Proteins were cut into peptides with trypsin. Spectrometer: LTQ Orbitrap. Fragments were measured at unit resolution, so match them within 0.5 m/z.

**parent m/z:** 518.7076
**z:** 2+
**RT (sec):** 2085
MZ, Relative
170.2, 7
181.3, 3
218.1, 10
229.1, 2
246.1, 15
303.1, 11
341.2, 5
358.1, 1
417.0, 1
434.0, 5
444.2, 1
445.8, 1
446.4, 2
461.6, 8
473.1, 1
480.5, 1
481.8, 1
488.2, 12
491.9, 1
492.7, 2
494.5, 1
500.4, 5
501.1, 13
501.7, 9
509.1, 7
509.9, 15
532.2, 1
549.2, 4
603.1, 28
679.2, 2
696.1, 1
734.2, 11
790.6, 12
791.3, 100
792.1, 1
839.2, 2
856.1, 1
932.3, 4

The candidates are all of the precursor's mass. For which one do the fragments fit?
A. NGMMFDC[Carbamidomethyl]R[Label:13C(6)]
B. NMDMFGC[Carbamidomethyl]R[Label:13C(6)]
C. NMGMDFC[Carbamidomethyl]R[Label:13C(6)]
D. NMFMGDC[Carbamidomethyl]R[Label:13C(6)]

The answer is C, NMGMDFC[Carbamidomethyl]R[Label:13C(6)].

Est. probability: 99%
Fragment assignments:
791.3: y_6
603.1: y_4
246.1: b_2
509.9: p-H2O 2+
488.2: y_3
734.2: y_5
303.1: b_3
218.1: a_2
461.6: y_7 2+
434.0: b_4
341.2: y_2
549.2: b_5
181.3: y_1
679.2: b_6-NH3
792.1: y_6 M+1